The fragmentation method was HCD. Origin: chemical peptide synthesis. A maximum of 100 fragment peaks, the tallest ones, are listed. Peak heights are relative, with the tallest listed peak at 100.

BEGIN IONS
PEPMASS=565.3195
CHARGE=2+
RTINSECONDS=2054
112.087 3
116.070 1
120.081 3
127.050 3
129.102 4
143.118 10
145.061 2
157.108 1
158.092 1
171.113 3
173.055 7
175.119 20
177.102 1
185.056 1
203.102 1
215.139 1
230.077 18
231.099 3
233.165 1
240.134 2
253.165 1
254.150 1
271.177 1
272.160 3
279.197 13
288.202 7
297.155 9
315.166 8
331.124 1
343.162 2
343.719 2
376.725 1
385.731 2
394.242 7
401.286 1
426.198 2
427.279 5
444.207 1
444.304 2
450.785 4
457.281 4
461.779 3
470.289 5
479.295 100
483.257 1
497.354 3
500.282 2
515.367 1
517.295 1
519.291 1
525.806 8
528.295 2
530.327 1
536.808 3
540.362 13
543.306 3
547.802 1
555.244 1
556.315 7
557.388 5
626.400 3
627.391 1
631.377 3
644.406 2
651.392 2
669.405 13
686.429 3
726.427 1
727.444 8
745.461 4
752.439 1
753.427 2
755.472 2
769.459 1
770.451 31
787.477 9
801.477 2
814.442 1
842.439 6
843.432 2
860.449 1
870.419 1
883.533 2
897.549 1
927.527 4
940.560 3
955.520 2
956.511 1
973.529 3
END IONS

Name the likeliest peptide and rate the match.
GDGLTELRLR (near certain)

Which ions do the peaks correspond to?
| m/z | ion |
|---|---|
| 175.119 | y1+ |
| 288.202 | y2+ |
| 444.304 | y3+ |
| 557.388 | y4+ |
| 686.429 | y5+ |
| 343.719 | y5++ |
| 787.477 | y6+ |
| 394.242 | y6++ |
| 450.785 | y7++ |
| 479.295 | y8++ |
| 536.808 | y9++ |
| 173.055 | b2+ |
| 230.077 | b3+ |
| 343.162 | b4+ |
| 444.207 | b5+ |
| 842.439 | b8+ |
| 955.520 | b9+ |
| 157.108 | y1-H2O+ |
| 158.092 | y1-NH3+ |
| 271.177 | y2-NH3+ |
| 427.279 | y3-NH3+ |
| 540.362 | y4-NH3+ |
| 669.405 | y5-NH3+ |
| 770.451 | y6-NH3+ |
| 385.731 | y6-NH3++ |
| 883.533 | y7-NH3+ |
| 940.560 | y8-NH3+ |
| 470.289 | y8-H2O++ |
| 528.295 | y9-NH3++ |
| 426.198 | b5-H2O+ |
| 555.244 | b6-H2O+ |
| 145.061 | a2+ |
| 315.166 | a4+ |
| 814.442 | a8+ |
| 927.527 | a9+ |
| 556.315 | prec-H2O++ |
| 143.118 | internal GL-CO |
| 171.113 | internal GL |
| 203.102 | internal TE-CO |
| 215.139 | internal LT |
| 231.099 | internal TE |
| 254.150 | internal GLT-H2O |
| 272.160 | internal GLT |
| 500.282 | internal TELR |
| 112.087 | imm. R-NH3 |

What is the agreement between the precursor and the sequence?
Calc. m/z 565.3198, error -0.6 ppm.

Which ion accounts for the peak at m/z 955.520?
m/z 955.520 corresponds to b9+, i.e. the first 9 residues (GDGLTELRL), charge 1+.